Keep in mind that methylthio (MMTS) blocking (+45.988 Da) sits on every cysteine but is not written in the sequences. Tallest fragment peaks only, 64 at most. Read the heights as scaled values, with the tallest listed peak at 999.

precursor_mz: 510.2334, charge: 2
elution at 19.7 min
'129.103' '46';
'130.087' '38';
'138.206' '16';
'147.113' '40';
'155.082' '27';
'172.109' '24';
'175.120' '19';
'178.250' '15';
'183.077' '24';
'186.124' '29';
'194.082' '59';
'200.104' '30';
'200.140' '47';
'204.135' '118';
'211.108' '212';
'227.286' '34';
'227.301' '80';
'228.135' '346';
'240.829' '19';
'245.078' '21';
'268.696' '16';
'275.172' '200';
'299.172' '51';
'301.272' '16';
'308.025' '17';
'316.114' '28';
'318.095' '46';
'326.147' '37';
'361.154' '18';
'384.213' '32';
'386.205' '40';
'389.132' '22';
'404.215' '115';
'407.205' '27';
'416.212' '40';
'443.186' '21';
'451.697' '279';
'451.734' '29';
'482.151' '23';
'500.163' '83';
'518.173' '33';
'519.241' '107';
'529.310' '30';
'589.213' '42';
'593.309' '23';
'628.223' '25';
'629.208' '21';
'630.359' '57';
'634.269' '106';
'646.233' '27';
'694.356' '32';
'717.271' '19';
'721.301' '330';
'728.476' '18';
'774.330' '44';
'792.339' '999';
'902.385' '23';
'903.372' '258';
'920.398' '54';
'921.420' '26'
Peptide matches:
1) VQASDDEAGK (confidence 0.99)
Mods: none; Calculated mass: 1018.4567 Da; Mass error: -4.4 ppm; Intensity explained: 79%; Observed mass: 1018.452 Da; Order not shown by the fragments: none
What each peak is: y1-H2O = 129.103 | y1-NH3 = 130.087 | y1 = 147.113 | internal QA-CO = 172.109 | y2-H2O = 186.124 | internal QA = 200.104 | a2 = 200.140 | y2 = 204.135 | b2-NH3 = 211.108 | b2 = 228.135 | internal DE = 245.078 | y3 = 275.172 | b3 = 299.172 | internal DEA = 316.114 | internal SDD = 318.095 | y7++ = 361.154 | b4 = 386.205 | internal ASDD = 389.132 | y4 = 404.215 | y9-H2O++ = 451.697 | y5 = 519.241 | y6 = 634.269 | y7 = 721.301 | y8-H2O = 774.330 | y8 = 792.339 | y9-H2O = 902.385 | y9-NH3 = 903.372 | y9 = 920.398

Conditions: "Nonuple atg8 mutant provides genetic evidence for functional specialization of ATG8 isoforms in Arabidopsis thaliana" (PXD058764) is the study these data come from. Derived from Arabidopsis thaliana. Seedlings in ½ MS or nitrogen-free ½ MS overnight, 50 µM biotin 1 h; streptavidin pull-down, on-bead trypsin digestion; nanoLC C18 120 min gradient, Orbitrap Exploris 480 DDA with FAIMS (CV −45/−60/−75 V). Recorded for this sample: strain: Col-0; material: seedlings, 7-day-old; extract: streptavidin pull-down of biotinylated proteins, on-bead trypsin digest. The digesting enzyme was trypsin. MS instrument: Orbitrap Exploris 480 | fragmentation: HCD.